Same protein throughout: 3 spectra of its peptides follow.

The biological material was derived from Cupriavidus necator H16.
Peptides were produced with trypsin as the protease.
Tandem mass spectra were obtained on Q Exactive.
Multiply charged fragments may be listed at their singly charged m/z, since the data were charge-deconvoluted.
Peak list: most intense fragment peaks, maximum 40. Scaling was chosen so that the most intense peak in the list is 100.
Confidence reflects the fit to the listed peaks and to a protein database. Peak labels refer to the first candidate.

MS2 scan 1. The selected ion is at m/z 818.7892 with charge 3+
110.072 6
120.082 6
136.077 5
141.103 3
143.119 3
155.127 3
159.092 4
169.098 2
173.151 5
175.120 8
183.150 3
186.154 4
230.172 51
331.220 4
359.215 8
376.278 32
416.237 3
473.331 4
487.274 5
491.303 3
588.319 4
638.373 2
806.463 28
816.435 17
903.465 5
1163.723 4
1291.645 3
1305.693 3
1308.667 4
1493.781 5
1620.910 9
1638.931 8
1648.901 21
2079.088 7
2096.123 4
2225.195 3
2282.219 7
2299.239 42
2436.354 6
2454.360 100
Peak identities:
mz,ion
376.278,y1 +K[+229.1629]
491.303,y2 +D
638.373,y3 +F
806.463,y5 +PA
1163.723,y6 +K[+229.1629]
1638.931,y11
359.215,b1 +[+229.1629]-Q[+0.9840]
416.237,b2 +G
487.274,b3 +A
588.319,b4 +T
816.435,b6 +LD
903.465,b7 +S
1291.645,b11
1648.901,b12 +K[+229.1629]
2079.088,b16
1620.910,y11-H2O
331.220,a1
2454.360,parent
120.082,imm(F)
230.172,cleaved tag
First choice: [+229.1629]-Q[+0.9840]GATLDSMSGLK[+229.1629]PAFDK[+229.1629]
Match confidence: confident
Lower-ranked matches: n/a

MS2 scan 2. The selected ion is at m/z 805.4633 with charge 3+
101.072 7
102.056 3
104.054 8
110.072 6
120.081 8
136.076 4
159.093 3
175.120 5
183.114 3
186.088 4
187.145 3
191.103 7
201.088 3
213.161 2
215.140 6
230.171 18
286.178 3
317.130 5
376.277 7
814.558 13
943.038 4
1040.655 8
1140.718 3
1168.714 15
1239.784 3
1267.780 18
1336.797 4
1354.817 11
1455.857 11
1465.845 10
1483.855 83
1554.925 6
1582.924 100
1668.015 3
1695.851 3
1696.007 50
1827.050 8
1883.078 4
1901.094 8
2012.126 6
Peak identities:
mz,ion
191.103,y2 +TA
814.558,b4
1040.655,b6 +PE
1168.714,b7 +Q
1267.780,b8 +V
1354.817,b9 +S
1483.855,b10 +E
1582.924,b11 +V
1696.007,b12 +I
1827.050,b13 +M
2012.126,b15 +GQ
286.178,y3-H2O
1336.797,b9-H2O
1465.845,b10-H2O
1140.718,a7
1239.784,a8
1455.857,a10
1554.925,a11
1668.015,a12
186.088,internal-GQ
187.145,internal-LT-CO
213.161,internal-VI
215.140,internal-LT
317.130,internal-MGQ
101.072,imm(Q)
102.056,imm(E)
104.054,imm(M)
230.171,cleaved tag
First choice: [+229.1629]-AGVK[+229.1629]PEQVSEVIMGQVLTA
Match confidence: confident
Lower-ranked matches: n/a

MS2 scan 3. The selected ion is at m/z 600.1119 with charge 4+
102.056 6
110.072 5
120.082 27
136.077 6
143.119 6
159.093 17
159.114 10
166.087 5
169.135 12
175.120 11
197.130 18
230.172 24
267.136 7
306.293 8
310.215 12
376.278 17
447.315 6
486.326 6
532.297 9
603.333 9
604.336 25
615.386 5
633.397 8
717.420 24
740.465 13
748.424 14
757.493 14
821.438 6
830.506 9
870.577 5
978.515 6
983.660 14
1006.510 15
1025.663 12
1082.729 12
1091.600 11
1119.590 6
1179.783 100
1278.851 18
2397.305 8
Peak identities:
mz,ion
376.278,y1 +K[+229.1629]
757.493,y4 +PQR
870.577,y5 +I
983.660,y6 +L
1082.729,y7 +V
1179.783,y8 +P
1278.851,y9 +V
486.326,b3 +AGK[+229.1629]
633.397,b4 +F
748.424,b5 +D
1006.510,b7 +EE
1119.590,b8 +I
740.465,y4-NH3
615.386,b4-H2O
978.515,a7
1091.600,a8
169.135,internal-VP-CO
197.130,internal-VP
310.215,internal-IVP
102.056,imm(E)
120.082,imm(F)
230.172,cleaved tag
First choice: AGK[+229.1629]FDEEIVPVLIPQRK[+229.1629]
Match confidence: confident
Lower-ranked matches: n/a

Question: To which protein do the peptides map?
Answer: Acetyl-CoA acetyltransferase (phaA, P14611).

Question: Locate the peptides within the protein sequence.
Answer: AGVKPEQVSEVIMGQVLTA (41-59), AGKFDEEIVPVLIPQRK (192-208), QGATLDSMSGLKPAFDK (222-238).

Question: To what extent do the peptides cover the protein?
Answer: 53 of its 393 residues (13%).